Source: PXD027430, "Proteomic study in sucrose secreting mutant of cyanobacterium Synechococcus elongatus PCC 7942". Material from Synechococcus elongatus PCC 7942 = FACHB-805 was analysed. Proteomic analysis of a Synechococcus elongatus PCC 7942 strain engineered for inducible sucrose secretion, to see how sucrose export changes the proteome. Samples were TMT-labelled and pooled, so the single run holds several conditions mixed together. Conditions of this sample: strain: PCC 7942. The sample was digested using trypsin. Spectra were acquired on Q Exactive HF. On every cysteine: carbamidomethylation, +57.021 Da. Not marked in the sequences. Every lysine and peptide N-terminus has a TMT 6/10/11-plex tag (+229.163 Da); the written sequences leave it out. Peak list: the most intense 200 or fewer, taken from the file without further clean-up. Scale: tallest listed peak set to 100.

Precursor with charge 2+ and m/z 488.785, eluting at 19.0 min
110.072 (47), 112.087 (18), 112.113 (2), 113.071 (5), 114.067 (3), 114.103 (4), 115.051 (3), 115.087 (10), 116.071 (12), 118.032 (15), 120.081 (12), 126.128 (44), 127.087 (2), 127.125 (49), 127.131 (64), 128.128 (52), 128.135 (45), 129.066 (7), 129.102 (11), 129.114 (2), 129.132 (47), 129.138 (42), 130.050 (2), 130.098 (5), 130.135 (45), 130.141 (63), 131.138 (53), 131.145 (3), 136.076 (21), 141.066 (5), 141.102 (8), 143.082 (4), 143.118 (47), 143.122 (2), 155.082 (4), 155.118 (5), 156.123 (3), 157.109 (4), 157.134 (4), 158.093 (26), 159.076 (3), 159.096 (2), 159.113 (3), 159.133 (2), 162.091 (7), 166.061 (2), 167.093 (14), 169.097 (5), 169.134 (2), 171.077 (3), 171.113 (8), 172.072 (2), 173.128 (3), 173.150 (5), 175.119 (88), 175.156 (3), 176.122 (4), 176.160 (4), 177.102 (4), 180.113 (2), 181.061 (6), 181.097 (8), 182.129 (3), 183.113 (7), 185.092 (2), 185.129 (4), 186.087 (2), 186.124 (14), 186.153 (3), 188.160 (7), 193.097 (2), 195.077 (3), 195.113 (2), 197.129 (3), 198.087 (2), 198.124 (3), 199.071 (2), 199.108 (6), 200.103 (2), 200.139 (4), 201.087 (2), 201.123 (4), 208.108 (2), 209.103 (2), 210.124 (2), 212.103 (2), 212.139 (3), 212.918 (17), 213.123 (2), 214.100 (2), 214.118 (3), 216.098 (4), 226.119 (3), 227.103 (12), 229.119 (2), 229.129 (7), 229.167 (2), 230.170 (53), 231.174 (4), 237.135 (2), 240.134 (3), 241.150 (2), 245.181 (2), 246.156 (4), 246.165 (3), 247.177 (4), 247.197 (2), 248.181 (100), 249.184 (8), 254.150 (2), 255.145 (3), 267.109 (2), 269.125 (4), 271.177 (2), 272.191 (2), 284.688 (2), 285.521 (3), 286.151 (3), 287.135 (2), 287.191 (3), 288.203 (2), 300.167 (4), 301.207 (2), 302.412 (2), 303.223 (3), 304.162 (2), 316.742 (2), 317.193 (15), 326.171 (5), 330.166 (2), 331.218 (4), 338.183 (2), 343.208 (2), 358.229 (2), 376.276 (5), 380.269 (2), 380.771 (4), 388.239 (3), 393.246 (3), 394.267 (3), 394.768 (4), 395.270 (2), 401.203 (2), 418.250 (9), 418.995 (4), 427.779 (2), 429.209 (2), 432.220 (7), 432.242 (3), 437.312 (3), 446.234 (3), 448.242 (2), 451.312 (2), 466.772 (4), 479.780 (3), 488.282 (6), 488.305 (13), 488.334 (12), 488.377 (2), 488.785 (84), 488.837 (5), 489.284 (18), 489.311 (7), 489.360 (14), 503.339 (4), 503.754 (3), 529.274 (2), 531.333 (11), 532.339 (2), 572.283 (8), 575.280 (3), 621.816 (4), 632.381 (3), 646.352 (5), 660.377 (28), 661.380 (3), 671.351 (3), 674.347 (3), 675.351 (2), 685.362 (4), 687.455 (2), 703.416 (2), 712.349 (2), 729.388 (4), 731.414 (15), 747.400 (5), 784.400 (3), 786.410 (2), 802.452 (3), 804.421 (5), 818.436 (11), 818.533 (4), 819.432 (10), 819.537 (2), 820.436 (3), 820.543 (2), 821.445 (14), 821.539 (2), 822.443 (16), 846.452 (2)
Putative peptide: TSLEAAR
Certainty: 99%
Mods: only the fixed ones; Elemental formula: C38[13C]4H74N11[15N]O14; Calculated mass: 975.5552 Da; Cleavages seen: 6 of 6; Precursor neutral mass: 975.555 Da
Fragment ions: 112.09 [R-17 immonium], 126.13 [reporter], 127.13 [reporter], 127.13 [reporter], 128.13 [reporter], 128.14 [reporter], 129.11 [R immonium], 129.13 [reporter], 129.14 [reporter], 130.14 [reporter], 130.14 [reporter], 131.14 [reporter], 131.15 [reporter], 157.11 [y1-18], 158.09 [y1-17], 159.10 [y1-17+i], 175.12 [y1], 176.12 [y1+i], 229.13 [y2-17], 230.17 [intact tag], 231.17 [intact tag+i], 246.16 [y2], 300.17 [y3-17], 303.22 [a1], 317.19 [y3], 330.17 [internal SLE], 331.22 [b1], 401.20 [internal SLEA], 418.25 [b2], 429.21 [y4-17], 446.23 [y4], 479.78 [prec-18(2+)], 488.79 [prec(2+)], 489.28 [prec(2+)+i], 503.34 [a3], 531.33 [b3], 532.34 [b3+i], 632.38 [a4], 646.35 [y6], 660.38 [b4], 661.38 [b4+i], 703.42 [a5], 731.41 [b5], 802.45 [b6]